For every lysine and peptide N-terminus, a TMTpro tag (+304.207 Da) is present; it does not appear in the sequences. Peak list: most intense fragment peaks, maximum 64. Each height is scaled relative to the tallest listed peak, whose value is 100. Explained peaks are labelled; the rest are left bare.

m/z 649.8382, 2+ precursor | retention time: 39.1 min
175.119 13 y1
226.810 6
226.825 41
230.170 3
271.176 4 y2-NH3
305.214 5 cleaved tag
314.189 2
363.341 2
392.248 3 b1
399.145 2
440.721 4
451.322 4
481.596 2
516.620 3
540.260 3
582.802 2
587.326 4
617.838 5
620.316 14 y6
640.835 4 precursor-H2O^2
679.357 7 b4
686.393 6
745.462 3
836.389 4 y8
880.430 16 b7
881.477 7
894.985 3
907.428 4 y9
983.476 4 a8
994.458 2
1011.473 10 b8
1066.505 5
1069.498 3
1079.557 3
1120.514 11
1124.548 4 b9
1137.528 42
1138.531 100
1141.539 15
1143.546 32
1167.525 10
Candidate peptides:
* SASESGGMLR (prob. 0.99)
Modifications: only the fixed ones
Chemical formula: C46[13C]7H92N14[15N]2O19S
Precursor error: -0.2 ppm
Intensity explained: 22%
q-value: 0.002
Protein match: Uncharacterized protein (Bd0082, Q6MRJ7)
Residues the ladder does not order: S3-E4, S5-G7

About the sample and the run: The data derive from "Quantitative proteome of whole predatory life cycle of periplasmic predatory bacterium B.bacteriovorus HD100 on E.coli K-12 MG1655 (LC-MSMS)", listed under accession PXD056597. The sample derives from Bdellovibrio bacteriovorus HD100. enzyme=trypsin. The mass spectrometer was Orbitrap Fusion Lumos.